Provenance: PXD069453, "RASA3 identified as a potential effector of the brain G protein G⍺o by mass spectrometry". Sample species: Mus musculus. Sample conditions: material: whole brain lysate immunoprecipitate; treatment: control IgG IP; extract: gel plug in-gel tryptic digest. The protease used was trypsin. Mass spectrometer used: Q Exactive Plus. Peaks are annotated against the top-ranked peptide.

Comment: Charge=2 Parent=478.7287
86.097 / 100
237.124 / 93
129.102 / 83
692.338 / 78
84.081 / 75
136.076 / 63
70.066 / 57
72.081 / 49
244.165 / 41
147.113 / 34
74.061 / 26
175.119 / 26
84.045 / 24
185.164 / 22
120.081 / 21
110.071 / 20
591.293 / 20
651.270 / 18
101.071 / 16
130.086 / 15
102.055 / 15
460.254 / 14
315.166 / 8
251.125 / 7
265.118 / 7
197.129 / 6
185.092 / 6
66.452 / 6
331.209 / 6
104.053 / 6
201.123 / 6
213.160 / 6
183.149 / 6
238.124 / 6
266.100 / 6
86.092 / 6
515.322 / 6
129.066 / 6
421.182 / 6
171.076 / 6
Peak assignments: 175.119 y1 +R; 331.209 y3 +GV; 460.254 y4 +E; 591.293 y5 +M; 692.338 y6 +T; 265.118 b2 +TY; 74.061 a1; 237.124 a2; 72.081 immonium V; 84.045 immonium E-H2O; 102.055 immonium E; 104.053 immonium M; 136.076 immonium Y
Proposed peptide: TYTMEGVR
P(correct): 0.99
Could also be: none
Chemical formula: C40H65N11O14S | Theoretical neutral mass: 955.4433 Da | Share of listed intensity explained: 42% | Organism: Mus musculus | Stretches of unproven order: T1-Y2, G6-V7